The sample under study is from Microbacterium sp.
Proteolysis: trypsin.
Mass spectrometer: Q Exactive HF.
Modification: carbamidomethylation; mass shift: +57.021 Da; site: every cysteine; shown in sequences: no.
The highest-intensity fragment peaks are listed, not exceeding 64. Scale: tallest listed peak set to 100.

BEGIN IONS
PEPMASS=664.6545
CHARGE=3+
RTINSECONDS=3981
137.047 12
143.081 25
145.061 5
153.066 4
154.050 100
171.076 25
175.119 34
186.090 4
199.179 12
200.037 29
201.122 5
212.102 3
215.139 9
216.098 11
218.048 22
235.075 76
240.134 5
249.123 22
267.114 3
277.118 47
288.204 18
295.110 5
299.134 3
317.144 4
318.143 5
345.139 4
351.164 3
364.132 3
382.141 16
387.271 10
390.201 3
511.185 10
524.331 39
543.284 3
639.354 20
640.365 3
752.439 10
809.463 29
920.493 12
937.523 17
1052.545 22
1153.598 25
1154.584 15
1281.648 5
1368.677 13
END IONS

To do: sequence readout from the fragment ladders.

The precursor's neutral mass is 1990.942 Da, given m/z 664.6545 and charge 3+.

Beginning at water plus a proton (19.018), read the y ions from the C-terminus:
y1 175.119: +156.101 = R
y2 288.204: +113.085 = L/I
y3 387.271: +99.067 = V
y4 524.331: +137.060 = H
y5 639.354: +115.023 = D
y6 752.439: +113.085 = L/I
y7 809.463: +57.024 = G
y8 937.523: +128.060 = Q
y9 1052.545: +115.022 = D
y10 1153.598: +101.053 = T
y 1281.648: +128.050 = a mass that would fit Q, or A + G
y 1368.677: +87.029 = S
The gap from the last y ion to the whole peptide (MH+) is 623.27, which corresponds to an unread stretch

b series read N-terminus first; origin at a proton (1.007):
b2 235.075: +234.068 = a mass that would fit M(+15.99) + S
b3 382.141: +147.066 = F
b4 511.185: +129.044 = E

Joining the ladders at b 511.185 and y 1368.677: 113.09 = L/I

That gives <gap 234.068>FELS<gap 128.050>TDQGLDHVLR; these steps do not settle the rest. Any L could be I.

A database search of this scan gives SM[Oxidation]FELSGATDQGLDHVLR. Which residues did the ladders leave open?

SM[Oxidation] accounts for the 234.068 gap (calc. 234.067).
GA accounts for the 128.050 gap (calc. 128.059).
The whole peptide comes to 1990.942 Da, against 1990.942 measured.

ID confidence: 99%
Assignments:
235.075 → b_2
277.118 → int(FE)
524.331 → y_4
175.119 → y_1
809.463 → y_7
171.076 → b_2-CH4SO
1153.598 → y_10
249.123 → int(FE-CO)
1052.545 → y_9
639.354 → y_5
288.204 → y_2
937.523 → y_8
382.141 → b_3
1368.677 → y_13
920.493 → y_8-NH3
216.098 → int(SGA)
387.271 → y_3
752.439 → y_6
511.185 → b_4
145.061 → int(SG)
318.143 → b_3-CH4SO
1281.648 → y_12
295.110 → int(M[Oxidation]F)
201.122 → int(LS)
317.144 → int(SGAT)
345.139 → int(TDQ)
390.201 → int(FEL)
364.132 → b_3-H2O
267.114 → int(M[Oxidation]F-CO)